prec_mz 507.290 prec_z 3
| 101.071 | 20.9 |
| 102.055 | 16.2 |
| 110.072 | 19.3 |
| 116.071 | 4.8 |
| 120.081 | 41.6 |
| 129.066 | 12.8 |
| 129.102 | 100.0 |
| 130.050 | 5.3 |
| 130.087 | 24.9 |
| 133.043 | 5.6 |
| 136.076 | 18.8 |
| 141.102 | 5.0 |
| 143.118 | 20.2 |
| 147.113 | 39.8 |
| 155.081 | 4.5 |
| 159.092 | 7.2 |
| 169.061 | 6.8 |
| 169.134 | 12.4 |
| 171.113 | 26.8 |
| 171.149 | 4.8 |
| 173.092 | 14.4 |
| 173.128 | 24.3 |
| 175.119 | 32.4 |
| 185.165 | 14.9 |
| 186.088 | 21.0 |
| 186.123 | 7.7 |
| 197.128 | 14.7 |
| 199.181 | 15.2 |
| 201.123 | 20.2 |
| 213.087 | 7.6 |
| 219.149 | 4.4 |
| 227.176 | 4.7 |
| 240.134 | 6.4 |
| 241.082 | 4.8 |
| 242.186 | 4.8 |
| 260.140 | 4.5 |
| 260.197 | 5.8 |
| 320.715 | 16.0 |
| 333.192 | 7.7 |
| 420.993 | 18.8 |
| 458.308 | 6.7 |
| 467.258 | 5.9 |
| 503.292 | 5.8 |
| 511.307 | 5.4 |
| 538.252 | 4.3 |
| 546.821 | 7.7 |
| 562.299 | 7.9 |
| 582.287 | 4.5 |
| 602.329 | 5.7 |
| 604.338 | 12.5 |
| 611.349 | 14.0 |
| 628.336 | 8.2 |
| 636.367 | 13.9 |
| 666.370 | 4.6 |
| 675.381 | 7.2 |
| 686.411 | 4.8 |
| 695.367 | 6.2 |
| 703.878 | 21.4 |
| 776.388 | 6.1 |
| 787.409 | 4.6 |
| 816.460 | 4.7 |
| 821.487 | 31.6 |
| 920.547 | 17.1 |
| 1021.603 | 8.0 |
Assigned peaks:
y1: 147.113
y2: 260.197
y6: 636.367
y8: 821.487
y9: 920.547
y10: 1021.603
y10²⁺: 511.307
y11²⁺: 546.821
y12²⁺: 611.349
y13²⁺: 675.381
y14²⁺: 703.878
b2: 171.113
y1-H2O: 129.102
y1-NH3: 130.087
y2-H2O: 242.186
y12-H2O²⁺: 602.329
y13-H2O²⁺: 666.370
y14-NH3²⁺: 695.367
b6-H2O: 582.287
a2: 143.118
imm. Q: 101.071
imm. E: 102.055
imm. F: 120.081
Suggested sequence: LGQEATVGKATGFLK (99%)
Modified residues: none | Formula: C68H114N18O21 | Calculated monoisotopic mass: 1518.8406 Da | Intensity explained: 52% | Cleavages seen: 10 of 14 | Observed mass: 1518.848 Da

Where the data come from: Organism: Homo sapiens. Conditions of this sample: material: peripheral blood mononuclear cells; treatment: inflammatory stimulation plus dexamethasone; extract: nuclear proteins; method: Q Exactive LC-MS/MS. For digestion, trypsin was used. Fragmentation method: HCD.